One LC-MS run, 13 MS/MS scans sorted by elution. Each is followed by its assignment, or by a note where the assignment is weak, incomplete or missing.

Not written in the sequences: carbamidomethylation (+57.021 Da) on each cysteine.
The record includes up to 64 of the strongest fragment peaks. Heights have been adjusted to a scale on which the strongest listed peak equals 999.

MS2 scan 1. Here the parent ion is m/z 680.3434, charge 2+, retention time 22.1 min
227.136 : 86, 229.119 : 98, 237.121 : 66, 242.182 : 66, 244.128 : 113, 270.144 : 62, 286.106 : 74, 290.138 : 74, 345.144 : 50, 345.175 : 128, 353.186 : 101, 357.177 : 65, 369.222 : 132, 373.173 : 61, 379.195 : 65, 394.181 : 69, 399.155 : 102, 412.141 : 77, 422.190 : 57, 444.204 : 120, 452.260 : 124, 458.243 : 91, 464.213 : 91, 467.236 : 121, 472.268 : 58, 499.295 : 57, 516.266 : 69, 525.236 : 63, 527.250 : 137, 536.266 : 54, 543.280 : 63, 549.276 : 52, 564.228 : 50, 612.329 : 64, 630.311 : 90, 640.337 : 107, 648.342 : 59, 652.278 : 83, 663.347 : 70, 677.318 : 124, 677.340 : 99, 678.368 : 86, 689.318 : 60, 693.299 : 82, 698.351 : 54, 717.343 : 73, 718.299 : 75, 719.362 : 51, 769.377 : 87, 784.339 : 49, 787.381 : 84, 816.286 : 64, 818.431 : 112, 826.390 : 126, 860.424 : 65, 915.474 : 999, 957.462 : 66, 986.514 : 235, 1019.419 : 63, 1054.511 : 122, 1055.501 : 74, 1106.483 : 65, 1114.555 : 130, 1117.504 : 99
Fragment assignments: 818.431 [y7] | 915.474 [y8] | 458.243 [y8^2] | 986.514 [y9] | 244.128 [b3] | 373.173 [b4] | 444.204 [b5] | 549.276 [y10-18^2] | 345.175 [a4] | 357.177 [internal-GVEA]
Call: SGVEAPGEDKIEK at M+1 (confidence 0.50); or none of these (confidence 0.50)

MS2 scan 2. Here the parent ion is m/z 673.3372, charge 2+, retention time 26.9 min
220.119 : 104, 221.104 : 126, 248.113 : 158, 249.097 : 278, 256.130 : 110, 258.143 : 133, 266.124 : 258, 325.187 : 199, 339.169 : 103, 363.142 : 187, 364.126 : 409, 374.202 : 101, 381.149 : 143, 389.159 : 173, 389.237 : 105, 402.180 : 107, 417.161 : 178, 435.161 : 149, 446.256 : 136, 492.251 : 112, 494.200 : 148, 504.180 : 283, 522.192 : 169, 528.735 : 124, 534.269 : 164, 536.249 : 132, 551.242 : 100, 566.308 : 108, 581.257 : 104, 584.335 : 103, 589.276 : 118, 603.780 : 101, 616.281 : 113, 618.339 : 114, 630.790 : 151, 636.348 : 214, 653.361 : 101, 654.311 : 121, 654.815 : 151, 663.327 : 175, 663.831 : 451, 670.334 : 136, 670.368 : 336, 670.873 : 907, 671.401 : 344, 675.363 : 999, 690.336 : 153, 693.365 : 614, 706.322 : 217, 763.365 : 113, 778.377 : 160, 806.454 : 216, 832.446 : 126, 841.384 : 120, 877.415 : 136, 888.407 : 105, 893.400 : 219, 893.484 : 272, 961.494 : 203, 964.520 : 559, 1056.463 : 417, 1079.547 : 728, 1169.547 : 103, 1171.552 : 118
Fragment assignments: 636.348 [y6] | 693.365 [y7] | 806.454 [y8] | 893.484 [y9] | 964.520 [y10] | 1079.547 [y11] | 266.124 [b2] | 381.149 [b3] | 536.249 [b11^2] | 618.339 [y6-18] | 675.363 [y7-18] | 248.113 [b2-18] | 249.097 [b2-17] | 363.142 [b3-18] | 364.126 [b3-17] | 435.161 [b4-17] | 522.192 [b5-17] | 663.831 [parent-18^2] | 258.143 [internal-SIG]
Call: QHDASIGFGASVR at M+1 (confidence 0.99)
Calculated mass: 1343.6582 Da | Order not shown by the fragments: Q1-H2, F8-S11, V12-R13

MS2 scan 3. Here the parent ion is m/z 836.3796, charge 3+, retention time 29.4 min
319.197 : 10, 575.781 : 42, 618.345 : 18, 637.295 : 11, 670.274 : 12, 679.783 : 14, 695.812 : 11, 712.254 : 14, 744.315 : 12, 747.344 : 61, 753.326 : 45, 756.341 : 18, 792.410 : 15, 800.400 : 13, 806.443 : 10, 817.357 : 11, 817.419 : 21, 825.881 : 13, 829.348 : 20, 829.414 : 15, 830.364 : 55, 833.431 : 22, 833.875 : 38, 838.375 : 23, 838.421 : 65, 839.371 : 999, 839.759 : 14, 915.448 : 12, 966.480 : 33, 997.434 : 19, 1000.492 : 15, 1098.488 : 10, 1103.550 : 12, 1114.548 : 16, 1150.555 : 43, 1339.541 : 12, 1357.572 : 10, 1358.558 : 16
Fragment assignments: 618.345 [y6] | 792.410 [y8] | 966.480 [y10] | 1150.555 [y12] | 575.781 [y12^2] | 829.348 [b8] | 997.434 [b10] | 1098.488 [b11] | 1357.572 [b14] | 747.344 [y16-17^2] | 1339.541 [b14-18] | 670.274 [b14-18^2] | 830.364 [parent-18^3]
Call: AGATHDEFPATN[Deamidated]GSPSSSSSPSSSIK (confidence 0.85); or none of these (confidence 0.15)
Calculated mass: 2506.1096 Da | Order not shown by the fragments: A1-F8, P9-A10, N12-S14, P15-S16, P21-K26

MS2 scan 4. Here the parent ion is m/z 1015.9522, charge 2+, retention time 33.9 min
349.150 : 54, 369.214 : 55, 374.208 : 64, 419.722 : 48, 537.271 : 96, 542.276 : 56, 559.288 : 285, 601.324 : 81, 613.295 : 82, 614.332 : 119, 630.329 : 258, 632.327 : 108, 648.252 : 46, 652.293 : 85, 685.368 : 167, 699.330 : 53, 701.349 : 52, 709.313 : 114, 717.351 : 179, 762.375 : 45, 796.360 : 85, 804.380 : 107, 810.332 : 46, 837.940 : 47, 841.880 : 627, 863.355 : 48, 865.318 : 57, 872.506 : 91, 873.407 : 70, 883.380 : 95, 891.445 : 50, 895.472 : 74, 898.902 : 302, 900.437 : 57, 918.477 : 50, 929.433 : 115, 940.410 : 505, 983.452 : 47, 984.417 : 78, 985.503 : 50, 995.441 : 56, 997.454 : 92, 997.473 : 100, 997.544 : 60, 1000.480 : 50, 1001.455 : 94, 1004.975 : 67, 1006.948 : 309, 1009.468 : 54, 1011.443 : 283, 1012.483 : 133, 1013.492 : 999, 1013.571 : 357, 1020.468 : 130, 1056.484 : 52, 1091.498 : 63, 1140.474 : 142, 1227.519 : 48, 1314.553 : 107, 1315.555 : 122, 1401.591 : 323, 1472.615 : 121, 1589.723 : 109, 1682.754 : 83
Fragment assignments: 537.271 [y5] | 652.293 [y6] | 709.313 [y7] | 796.360 [y8] | 883.380 [y9] | 940.410 [y10] | 1011.443 [y11] | 1140.474 [y12] | 1227.519 [y13] | 1314.553 [y14] | 1401.591 [y15] | 1472.615 [y16] | 1682.754 [y18] | 841.880 [y18^2] | 898.902 [y19^2] | 349.150 [b3] | 559.288 [b5] | 630.329 [b6] | 717.351 [b7] | 804.380 [b8] | 1020.468 [b10] | 1091.498 [b11] | 613.295 [b6-17] | 873.407 [b9-18] | 1006.948 [parent-18^2] | 369.214 [internal-PLAS] | 1315.555 [y14 13C]
Call: YANPLASSSEAGSSGN[Deamidated]GM[Oxidation]VSK (confidence 0.98)
Calculated mass: 2029.8899 Da | Order not shown by the fragments: Y1-A2, P4-L5, G17-K21

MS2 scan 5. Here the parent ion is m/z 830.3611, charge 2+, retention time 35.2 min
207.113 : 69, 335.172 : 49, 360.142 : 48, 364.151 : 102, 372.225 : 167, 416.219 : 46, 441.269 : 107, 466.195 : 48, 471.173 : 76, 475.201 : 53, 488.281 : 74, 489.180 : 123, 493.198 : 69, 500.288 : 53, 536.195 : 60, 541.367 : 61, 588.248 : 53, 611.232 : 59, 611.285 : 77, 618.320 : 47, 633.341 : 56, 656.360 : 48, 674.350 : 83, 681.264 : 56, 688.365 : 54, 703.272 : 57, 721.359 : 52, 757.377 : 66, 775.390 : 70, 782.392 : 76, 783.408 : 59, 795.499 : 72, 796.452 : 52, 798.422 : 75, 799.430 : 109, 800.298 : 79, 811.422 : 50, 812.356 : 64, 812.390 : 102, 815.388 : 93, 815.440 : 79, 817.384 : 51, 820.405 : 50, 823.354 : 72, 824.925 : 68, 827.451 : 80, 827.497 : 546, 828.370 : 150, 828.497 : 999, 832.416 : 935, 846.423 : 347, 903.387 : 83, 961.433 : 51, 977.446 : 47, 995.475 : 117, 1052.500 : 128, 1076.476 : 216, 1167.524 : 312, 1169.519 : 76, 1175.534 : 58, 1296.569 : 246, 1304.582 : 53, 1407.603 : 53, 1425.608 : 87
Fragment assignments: 488.281 [y4] | 688.365 [y6] | 775.390 [y7] | 832.416 [y8] | 995.475 [y9] | 1052.500 [y10] | 1167.524 [y11] | 1296.569 [y12] | 1425.608 [y13] | 364.151 [b3] | 493.198 [b4] | 757.377 [y7-18] | 815.388 [y8-17] | 1407.603 [y13-18] | 207.113 [a2]
Call: YAEEN[Deamidated]GYGSAEEAIR (confidence 0.99)
Calculated mass: 1658.7060 Da | Order not shown by the fragments: Y1-A2, A10-E11, E12-R15

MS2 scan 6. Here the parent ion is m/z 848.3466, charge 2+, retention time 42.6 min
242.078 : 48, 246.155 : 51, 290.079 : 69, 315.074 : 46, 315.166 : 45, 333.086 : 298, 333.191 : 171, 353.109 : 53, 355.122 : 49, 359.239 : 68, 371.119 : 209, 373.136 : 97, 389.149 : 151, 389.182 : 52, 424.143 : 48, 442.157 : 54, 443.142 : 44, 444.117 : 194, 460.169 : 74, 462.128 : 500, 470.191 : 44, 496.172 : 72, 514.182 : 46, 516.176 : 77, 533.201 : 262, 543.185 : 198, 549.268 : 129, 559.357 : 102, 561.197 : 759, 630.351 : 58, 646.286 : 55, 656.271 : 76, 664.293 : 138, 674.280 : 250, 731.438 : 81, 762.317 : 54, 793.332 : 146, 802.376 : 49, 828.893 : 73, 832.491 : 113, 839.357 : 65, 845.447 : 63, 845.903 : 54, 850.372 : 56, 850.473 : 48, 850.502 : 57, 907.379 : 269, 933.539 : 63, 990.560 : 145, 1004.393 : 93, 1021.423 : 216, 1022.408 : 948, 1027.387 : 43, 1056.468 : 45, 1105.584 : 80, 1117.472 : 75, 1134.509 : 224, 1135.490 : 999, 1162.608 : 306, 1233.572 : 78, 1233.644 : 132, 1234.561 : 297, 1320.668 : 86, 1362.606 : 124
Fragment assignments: 333.191 [y2] | 549.268 [y4] | 664.293 [y5] | 793.332 [y6] | 907.379 [y7] | 1022.408 [y8] | 1135.490 [y9] | 1234.561 [y10] | 762.317 [y12^2] | 333.086 [b3] | 462.128 [b4] | 561.197 [b5] | 674.280 [b6] | 646.286 [y5-18] | 1004.393 [y8-18] | 1117.472 [y9-18] | 315.074 [b3-18] | 444.117 [b4-18] | 543.185 [b5-18] | 656.271 [b6-18] | 533.201 [a5] | 290.079 [internal-CE] | 389.149 [internal-CEV]
Call: DGCEVIN[Deamidated]NEDSEWK (confidence 0.90)
Calculated mass: 1694.6730 Da | Order not shown by the fragments: D1-G2, S11-E12, W13-K14

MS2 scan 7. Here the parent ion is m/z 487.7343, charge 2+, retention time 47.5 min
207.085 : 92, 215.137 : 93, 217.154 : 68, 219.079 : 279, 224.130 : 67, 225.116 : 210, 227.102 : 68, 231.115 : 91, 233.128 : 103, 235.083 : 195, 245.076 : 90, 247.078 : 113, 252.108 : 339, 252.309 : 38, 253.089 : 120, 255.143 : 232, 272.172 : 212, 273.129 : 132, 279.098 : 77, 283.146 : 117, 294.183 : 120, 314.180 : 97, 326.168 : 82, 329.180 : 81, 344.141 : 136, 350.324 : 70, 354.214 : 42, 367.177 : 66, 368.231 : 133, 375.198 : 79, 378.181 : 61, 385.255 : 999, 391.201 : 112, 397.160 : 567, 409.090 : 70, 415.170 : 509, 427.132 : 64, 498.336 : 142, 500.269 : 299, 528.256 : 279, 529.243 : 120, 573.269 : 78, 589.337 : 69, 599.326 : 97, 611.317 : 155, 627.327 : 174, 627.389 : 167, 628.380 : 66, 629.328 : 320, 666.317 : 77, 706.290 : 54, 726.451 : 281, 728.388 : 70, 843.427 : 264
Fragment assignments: 272.172 [y2] | 385.255 [y3] | 629.328 [y5] | 728.388 [y6] | 843.427 [y7] | 247.078 [b2] | 255.143 [y2-17] | 368.231 [y3-17] | 611.317 [y5-18] | 219.079 [a2]
Call: MDVEDIPR (confidence 0.98)
Calculated mass: 973.4539 Da | Order not shown by the fragments: E4-D5, P7-R8

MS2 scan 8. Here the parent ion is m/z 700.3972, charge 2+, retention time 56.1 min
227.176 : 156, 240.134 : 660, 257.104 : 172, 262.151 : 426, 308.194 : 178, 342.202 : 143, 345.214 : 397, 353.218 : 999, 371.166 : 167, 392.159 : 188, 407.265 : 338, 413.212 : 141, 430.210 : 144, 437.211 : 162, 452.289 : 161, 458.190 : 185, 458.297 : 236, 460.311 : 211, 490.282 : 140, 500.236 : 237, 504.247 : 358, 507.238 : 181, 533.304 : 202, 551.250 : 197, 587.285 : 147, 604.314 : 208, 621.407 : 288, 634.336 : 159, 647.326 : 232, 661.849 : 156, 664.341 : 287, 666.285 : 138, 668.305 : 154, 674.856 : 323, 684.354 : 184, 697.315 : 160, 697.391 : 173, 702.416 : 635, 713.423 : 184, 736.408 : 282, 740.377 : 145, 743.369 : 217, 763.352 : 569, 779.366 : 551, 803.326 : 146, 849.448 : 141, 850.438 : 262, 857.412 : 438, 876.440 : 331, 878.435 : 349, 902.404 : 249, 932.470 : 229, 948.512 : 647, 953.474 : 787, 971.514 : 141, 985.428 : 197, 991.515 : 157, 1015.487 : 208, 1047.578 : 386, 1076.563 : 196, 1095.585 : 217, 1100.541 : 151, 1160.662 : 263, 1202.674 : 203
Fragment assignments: 345.214 [y3] | 458.297 [y4] | 849.448 [y7] | 948.512 [y8] | 1047.578 [y9] | 1160.662 [y10] | 240.134 [b2] | 353.218 [b3] | 452.289 [b4] | 392.159 [internal-NYN]
Call: [Delta:H(2)C(2)]-VNLVVNYNLPTK (confidence 0.85); or none of these (confidence 0.15)
Calculated mass: 1398.7871 Da | Order not shown by the fragments: V1-N2, N6-N8, P10-K12

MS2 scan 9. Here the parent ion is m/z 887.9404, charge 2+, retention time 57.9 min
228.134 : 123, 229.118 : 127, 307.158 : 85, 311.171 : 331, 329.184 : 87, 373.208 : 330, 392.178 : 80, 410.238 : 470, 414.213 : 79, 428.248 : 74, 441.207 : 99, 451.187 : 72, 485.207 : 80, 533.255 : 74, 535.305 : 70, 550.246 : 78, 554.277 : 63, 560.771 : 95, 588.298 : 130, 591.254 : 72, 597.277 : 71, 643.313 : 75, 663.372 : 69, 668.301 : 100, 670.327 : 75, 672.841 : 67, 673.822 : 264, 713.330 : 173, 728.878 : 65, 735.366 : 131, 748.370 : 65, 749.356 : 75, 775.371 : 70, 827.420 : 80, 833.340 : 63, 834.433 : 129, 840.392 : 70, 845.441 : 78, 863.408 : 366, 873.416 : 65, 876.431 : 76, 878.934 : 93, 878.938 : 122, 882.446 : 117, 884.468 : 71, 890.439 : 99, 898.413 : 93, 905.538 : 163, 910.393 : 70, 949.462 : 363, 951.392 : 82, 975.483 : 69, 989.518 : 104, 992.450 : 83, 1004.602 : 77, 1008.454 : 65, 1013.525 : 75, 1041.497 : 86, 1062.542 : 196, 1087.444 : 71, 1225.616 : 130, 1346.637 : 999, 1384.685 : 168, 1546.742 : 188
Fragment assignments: 373.208 [y3] | 588.298 [y5] | 735.366 [y6] | 834.433 [y7] | 949.462 [y8] | 1062.542 [y9] | 1225.616 [y10] | 1546.742 [y13] | 229.118 [b2] | 392.178 [b3] | 550.246 [b5] | 878.934 [parent-18^2]
Call: VEYSAYLDVFSQPEK (confidence 0.90)
Calculated mass: 1773.8461 Da | Order not shown by the fragments: V1-E2, S4-A5, S11-Q12, P13-K15

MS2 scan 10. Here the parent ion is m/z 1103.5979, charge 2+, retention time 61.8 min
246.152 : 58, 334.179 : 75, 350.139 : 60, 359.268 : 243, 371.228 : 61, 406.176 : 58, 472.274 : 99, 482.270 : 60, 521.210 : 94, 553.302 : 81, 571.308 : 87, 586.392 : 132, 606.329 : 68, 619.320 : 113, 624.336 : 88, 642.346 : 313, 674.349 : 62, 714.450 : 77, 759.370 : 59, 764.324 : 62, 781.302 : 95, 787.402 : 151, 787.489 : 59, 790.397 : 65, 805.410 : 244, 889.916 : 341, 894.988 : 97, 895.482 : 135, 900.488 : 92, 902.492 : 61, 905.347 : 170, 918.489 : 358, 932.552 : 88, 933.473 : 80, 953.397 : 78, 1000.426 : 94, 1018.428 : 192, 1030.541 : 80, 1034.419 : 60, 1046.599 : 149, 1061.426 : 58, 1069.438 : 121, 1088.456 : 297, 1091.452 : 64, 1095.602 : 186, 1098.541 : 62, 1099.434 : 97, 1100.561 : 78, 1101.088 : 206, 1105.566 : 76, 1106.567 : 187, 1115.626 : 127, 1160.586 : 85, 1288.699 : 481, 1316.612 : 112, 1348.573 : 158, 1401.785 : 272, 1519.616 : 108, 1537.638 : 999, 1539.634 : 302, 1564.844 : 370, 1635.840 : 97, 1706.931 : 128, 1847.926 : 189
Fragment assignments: 359.268 [y3] | 586.392 [y5] | 714.450 [y6] | 932.552 [y8] | 1046.599 [y9] | 1288.699 [y11] | 1401.785 [y12] | 1564.844 [y13] | 1706.931 [y15] | 371.228 [b4] | 571.308 [b6] | 642.346 [b7] | 805.410 [b8] | 918.489 [b9] | 1160.586 [b11] | 1847.926 [b17] | 553.302 [b6-18] | 624.336 [b7-18] | 787.402 [b8-18] | 900.488 [b9-18]
Call: SLGLEAAYINQNFAQQVLVK (confidence 0.99)
Calculated mass: 2205.1794 Da | Order not shown by the fragments: S1-L4, N10-Q11, F13-A14, Q16-V17, L18-K20

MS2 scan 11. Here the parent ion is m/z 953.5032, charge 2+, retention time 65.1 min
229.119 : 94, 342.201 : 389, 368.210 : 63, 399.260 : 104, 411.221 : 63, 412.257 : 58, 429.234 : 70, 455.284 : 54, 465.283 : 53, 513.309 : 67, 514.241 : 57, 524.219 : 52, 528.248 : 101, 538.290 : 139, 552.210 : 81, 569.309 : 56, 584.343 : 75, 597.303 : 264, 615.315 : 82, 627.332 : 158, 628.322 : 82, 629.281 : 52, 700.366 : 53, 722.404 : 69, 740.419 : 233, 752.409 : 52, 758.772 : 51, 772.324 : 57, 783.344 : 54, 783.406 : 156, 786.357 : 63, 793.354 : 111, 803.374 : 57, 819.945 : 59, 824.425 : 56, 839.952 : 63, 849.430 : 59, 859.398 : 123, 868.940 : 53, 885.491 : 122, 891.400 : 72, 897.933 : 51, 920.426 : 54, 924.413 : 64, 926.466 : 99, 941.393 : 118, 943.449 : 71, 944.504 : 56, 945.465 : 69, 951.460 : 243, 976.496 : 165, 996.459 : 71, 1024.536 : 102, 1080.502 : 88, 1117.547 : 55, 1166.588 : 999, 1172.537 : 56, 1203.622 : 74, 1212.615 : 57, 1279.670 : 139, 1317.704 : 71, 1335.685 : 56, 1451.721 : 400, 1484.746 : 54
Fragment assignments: 538.290 [y4] | 1166.588 [y10] | 1279.670 [y11] | 1451.721 [y13] | 229.119 [b2] | 342.201 [b3] | 455.284 [b4] | 627.332 [b6] | 740.419 [b7] | 722.404 [b7-18] | 944.504 [parent-18^2]
Call: VELIN[Deamidated]GLPADMTITVYR (confidence 0.85); or none of these (confidence 0.15)
Calculated mass: 1904.9918 Da | Order not shown by the fragments: V1-E2, N5-G6, P8-I13, T14-R17

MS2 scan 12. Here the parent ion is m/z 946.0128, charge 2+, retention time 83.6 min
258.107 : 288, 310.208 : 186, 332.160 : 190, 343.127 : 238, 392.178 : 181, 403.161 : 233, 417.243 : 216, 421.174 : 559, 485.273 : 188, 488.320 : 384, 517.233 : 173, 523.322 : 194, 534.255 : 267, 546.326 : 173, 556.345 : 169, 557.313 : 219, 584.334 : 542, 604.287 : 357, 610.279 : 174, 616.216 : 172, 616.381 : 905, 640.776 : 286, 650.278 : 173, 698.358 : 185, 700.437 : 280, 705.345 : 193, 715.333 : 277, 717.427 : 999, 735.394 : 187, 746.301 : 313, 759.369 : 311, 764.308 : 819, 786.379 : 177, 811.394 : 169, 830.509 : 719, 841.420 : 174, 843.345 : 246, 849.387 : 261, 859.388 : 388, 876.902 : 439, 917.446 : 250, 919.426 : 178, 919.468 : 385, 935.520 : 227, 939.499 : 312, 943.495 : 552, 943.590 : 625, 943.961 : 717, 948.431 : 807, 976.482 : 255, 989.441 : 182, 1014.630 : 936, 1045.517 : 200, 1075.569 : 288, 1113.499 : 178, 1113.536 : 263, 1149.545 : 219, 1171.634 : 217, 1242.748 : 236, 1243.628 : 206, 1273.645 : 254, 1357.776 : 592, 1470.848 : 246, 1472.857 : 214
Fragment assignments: 488.320 [y4] | 616.381 [y6] | 717.427 [y7] | 830.509 [y8] | 943.590 [y9] | 1014.630 [y10] | 1242.748 [y12] | 1357.776 [y13] | 1470.848 [y14] | 258.107 [b2] | 421.174 [b3] | 534.255 [b4] | 764.308 [b6] | 948.431 [b8] | 403.161 [b3-18] | 517.233 [b4-17] | 746.301 [b6-18] | 859.388 [b7-18]
Call: [Acetyl]-SQYLDDIAILTGATVIR (confidence 0.85); or none of these (confidence 0.15)
Calculated mass: 1890.0098 Da | Order not shown by the fragments: S1-Q2, G12-A13, T14-R17

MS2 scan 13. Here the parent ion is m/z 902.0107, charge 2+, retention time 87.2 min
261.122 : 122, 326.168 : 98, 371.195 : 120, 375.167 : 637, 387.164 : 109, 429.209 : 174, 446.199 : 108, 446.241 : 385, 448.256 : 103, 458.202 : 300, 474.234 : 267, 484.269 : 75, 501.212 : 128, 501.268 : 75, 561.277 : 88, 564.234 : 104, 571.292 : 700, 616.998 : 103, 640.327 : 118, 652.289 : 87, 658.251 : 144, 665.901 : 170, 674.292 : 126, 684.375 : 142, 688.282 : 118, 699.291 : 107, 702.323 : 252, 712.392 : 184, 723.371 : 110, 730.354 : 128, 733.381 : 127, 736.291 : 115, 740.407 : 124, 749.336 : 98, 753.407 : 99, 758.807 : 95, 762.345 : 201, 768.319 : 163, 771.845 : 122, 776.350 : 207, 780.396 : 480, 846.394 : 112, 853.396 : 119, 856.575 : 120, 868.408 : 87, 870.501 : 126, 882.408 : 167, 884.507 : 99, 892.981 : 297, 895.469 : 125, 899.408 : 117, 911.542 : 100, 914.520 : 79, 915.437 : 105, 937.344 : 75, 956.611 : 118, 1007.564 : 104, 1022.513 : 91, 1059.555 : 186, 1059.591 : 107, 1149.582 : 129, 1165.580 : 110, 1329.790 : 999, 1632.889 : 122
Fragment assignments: 723.371 [y7] | 780.396 [y8] | 1329.790 [y13] | 261.122 [b2] | 375.167 [b3] | 474.234 [b4] | 571.292 [b5] | 684.375 [b6] | 446.241 [a4]
Call: [Delta:H(2)C(2)]-SFNVPLLLLGGGGYTIR (confidence 0.40); or none of these (confidence 0.60)

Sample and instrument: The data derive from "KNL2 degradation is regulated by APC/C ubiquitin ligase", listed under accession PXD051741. The biological source of the sample is Arabidopsis thaliana. The study asks how the kinetochore protein KNL2 is degraded in Arabidopsis and tests the role of the APC/C ubiquitin ligase. Tagged KNL2 was affinity-purified from Arabidopsis suspension cells, and the co-purified proteins were identified by gel-based LC-MS/MS to find interaction partners, including ubiquitin-pathway proteins. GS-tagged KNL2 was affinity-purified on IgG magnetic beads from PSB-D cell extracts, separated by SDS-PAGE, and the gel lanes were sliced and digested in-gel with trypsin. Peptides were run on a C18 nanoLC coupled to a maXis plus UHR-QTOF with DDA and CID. Experimental condition: extract: IgG bead affinity purification, in-gel tryptic digest. Digested with trypsin. MS instrument: maXis.